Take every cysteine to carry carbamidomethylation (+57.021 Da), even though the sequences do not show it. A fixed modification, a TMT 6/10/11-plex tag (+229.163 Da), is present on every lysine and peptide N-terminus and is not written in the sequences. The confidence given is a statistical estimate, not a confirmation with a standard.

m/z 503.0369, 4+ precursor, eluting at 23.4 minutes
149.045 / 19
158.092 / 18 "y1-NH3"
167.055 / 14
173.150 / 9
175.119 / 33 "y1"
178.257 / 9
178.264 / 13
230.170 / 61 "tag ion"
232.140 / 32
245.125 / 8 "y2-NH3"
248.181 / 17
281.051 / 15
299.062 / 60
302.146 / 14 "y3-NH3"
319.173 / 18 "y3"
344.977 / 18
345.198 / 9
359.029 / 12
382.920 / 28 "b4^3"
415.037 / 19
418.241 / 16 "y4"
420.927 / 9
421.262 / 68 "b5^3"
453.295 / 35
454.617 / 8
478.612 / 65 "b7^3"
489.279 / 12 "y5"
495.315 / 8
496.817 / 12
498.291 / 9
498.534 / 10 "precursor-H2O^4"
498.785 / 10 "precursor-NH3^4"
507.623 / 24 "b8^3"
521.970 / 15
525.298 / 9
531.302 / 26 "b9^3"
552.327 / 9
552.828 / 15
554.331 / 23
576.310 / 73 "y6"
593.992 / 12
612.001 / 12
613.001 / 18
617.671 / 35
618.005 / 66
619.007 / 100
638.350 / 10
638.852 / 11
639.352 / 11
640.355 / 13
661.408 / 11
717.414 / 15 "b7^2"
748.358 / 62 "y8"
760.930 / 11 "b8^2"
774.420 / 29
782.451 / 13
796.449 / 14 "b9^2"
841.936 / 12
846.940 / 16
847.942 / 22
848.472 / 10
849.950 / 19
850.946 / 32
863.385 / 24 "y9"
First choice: SKKDDGDSAVGSR, probability 99%
Chemical formula: C75[13C]12H148N21[15N]3O29 | Error: +1.4 ppm | Bond coverage: 7 of 12 | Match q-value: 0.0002

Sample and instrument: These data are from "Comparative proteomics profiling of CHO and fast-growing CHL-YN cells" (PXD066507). The biological source of the sample is Cricetulus griseus. The sample: tmt channels: CHO-K1-IgG cells, CHL-YN-IgG cells, lung tissue (triplicates); fraction: 12. The peptides come from proteins digested with trypsin. Which instrument and fragmentation? Orbitrap Fusion Lumos and HCD.